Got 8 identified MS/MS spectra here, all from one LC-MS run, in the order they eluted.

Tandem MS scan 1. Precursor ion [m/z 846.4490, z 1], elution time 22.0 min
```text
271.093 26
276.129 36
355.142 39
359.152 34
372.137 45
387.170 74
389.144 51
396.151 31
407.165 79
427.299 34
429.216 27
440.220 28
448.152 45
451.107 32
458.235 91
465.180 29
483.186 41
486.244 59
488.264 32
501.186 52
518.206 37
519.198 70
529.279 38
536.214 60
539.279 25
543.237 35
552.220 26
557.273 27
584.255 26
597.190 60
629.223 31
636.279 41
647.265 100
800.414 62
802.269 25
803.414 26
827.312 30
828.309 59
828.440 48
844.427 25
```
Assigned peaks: b5 486.244, b6 +A 557.273, b6-H2O 539.279, p-H2O 828.440
Top candidate: VETGVAGTL (strong, 85%) or LASDAVAVT (very weak, 10%)
Different peptides fit this precursor.
Mods: none; Precursor neutral mass: 845.442 Da

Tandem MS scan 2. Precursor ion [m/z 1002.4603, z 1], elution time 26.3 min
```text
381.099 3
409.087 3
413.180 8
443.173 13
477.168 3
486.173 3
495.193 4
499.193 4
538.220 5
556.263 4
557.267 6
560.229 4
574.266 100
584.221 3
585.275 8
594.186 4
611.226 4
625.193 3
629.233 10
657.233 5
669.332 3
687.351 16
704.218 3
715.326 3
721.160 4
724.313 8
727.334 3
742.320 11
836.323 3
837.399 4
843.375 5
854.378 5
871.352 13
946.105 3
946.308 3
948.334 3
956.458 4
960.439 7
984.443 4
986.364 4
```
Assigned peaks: y5 574.266, y6 +L 687.351, b7 742.320, b8 +E 871.352, y5-H2O 556.263, y6-H2O 669.332, b7-H2O 724.313, a8 843.375, p-H2O 984.443, internal PSEE 443.173
Top candidate: GEELPSEEL (very strong, 99%)
Mods: none; Precursor neutral mass: 1001.453 Da

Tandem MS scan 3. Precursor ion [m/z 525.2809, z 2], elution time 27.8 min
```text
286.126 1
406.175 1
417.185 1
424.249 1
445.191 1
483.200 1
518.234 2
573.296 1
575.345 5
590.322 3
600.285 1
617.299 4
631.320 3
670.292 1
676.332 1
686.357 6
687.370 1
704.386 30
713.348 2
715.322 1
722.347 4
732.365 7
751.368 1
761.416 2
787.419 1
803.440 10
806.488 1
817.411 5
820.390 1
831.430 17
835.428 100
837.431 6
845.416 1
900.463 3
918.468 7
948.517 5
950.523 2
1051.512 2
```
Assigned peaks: y5 575.345, y6 +E 704.386, y7 +M 835.428, y8 +L 948.517, b5 631.320, b6 +T 732.365, b7 +V 831.430, b8 +S 918.468, y6-NH3 687.370, y7-H2O 817.411, b8-H2O 900.463, a7 803.440, internal MER 417.185, internal MERT 518.234
Top candidate: TLMERTVSL (very strong, 99%)
Mods: none; Precursor neutral mass: 1048.547 Da

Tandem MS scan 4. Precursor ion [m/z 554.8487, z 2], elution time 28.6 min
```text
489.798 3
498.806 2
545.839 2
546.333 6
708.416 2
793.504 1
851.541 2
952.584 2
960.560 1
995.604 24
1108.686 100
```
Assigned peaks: y7 851.541, y8 +T 952.584, b6 708.416, b8-NH3 960.560, p-H2O²⁺ 545.839, p-NH3²⁺ 546.333, p 1108.686
Top candidate: RTHTVLLRL (strong, 90%)
Mods: none; Precursor neutral mass: 1107.683 Da

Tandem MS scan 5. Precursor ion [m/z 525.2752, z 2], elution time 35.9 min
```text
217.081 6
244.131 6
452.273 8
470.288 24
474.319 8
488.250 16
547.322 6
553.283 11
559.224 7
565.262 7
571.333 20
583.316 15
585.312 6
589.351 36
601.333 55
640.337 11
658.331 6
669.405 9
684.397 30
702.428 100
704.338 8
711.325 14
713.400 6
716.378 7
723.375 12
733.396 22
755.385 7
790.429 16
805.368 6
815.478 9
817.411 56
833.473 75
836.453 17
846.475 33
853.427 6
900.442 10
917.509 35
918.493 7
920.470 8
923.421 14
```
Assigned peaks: y4 474.319, y5 +D 589.351, y6 +I 702.428, y7 +M 833.473, b2 +SE 217.081, b6 704.338, b7 +L 817.411, b8 +T 918.493, y5-H2O 571.333, y7-H2O 815.478, b8-H2O 900.442, internal DK 244.131, internal IDKL 470.288, internal MIDK 488.250
Top candidate: SEMIDKLTL (very strong, 99%)
Mods: none; Precursor neutral mass: 1048.536 Da

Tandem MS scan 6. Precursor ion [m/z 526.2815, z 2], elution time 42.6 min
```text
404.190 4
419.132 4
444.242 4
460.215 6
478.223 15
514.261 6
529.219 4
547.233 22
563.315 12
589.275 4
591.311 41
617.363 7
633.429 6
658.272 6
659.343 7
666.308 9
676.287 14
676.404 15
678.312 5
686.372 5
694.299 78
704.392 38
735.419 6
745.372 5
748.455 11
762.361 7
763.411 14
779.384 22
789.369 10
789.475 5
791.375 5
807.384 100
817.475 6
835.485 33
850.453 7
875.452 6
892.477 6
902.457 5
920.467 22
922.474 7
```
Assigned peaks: y5 633.429, y6 +D 748.455, y7 +S 835.485, b5 547.233, b6 +F 694.299, b7 +I 807.384, b7²⁺ 404.190, b8 +L 920.467, y7-H2O 817.475, b5-H2O 529.219, b6-H2O 676.287, b7-H2O 789.369, b8-H2O 902.457, a6 666.308, a7 779.384, a8 892.477, internal SDKF 478.223
Top candidate: SESDKFILL (very strong, 99%)
Mods: none; Precursor neutral mass: 1050.548 Da

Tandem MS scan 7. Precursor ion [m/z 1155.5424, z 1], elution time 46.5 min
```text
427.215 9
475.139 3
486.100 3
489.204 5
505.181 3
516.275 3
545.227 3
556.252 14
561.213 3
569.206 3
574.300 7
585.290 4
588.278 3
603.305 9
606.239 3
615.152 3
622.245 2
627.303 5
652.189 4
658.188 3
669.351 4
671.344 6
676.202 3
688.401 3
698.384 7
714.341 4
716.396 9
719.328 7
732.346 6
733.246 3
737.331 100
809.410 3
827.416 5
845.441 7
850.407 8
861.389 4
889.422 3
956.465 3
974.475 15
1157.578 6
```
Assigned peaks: y6 737.331, y7 +L 850.407, b5 516.275, b6 +S 603.305, b7 +L 716.396, b8 +E 845.441, b9 +E 974.475, y5-H2O 622.245, y6-H2O 719.328, b6-H2O 585.290, b7-H2O 698.384, b8-H2O 827.416, b9-H2O 956.465, a7 688.401, internal PSLE 427.215, internal PSLEE 556.252
Top candidate: FSALPSLEEY (very strong, 99%)
Mods: none; Precursor neutral mass: 1154.535 Da

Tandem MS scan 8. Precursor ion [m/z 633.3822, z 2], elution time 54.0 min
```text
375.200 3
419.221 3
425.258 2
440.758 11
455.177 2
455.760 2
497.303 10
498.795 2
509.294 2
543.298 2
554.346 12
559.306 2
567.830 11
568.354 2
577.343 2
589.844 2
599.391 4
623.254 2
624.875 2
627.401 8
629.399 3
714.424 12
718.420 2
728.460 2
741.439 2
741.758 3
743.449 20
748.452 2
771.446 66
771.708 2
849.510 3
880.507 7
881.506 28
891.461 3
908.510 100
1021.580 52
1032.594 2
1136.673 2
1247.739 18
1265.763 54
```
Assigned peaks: y8 849.510, y8²⁺ 425.258, y9²⁺ +F 498.795, b5 627.401, b6 +S 714.424, b7 +G 771.446, b8 +H 908.510, b9 +L 1021.580, b10²⁺ +L 567.830, b8-NH3 891.461, a5 599.391, a7 743.449, a8 880.507, p-NH3²⁺ 624.875, p 1265.763
Top candidate: RLFPLSGHLLL (very strong, 99%)
Mods: none; Precursor neutral mass: 1264.750 Da

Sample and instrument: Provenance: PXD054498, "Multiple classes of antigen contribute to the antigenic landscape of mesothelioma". The biological source of the sample is Homo sapiens. Sample details: material: pleural effusion cells; clinical group: epithelioid malignant pleural mesothelioma; extract: HLA class I peptides (W6/32 immunoprecipitation). The peptides were measured without protease digestion. The mass spectrometer was Bruker Daltonics timsTOF series.